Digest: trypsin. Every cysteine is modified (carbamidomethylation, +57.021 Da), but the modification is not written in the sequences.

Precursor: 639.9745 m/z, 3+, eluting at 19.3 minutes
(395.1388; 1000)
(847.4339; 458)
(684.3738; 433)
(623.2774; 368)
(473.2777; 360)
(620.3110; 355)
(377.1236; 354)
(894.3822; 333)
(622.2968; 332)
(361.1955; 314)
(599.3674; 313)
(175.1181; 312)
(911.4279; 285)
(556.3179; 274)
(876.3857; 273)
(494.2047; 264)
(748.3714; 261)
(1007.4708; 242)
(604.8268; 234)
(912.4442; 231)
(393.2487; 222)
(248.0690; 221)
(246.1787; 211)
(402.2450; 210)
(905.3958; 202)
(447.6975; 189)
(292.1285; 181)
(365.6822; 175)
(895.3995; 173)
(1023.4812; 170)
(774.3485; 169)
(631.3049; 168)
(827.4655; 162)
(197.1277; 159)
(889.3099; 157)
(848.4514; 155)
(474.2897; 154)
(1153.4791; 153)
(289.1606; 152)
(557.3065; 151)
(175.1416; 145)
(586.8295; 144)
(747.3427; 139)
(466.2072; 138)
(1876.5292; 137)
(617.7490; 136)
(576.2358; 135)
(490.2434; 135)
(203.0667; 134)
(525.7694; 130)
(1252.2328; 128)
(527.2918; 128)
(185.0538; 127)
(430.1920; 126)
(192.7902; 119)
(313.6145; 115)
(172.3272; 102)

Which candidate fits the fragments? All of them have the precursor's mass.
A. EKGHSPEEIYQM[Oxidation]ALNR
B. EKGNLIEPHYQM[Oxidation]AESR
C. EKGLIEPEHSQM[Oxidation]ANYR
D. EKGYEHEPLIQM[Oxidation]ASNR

Candidate A: EKGHSPEEIYQM[Oxidation]ALNR.

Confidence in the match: 99%
Interpreted peaks: 175.12 = y1+; 289.16 = y2+; 402.25 = y3+; 473.28 = y4+; 620.31 = y5+; 748.37 = y6+; 911.43 = y7+; 894.38 = b8+; 447.70 = b8++; 1007.47 = b9+; 556.32 = y5-CH4SO+; 684.37 = y6-CH4SO+; 847.43 = y7-CH4SO+; 747.34 = b7-H2O+; 876.39 = b8-H2O+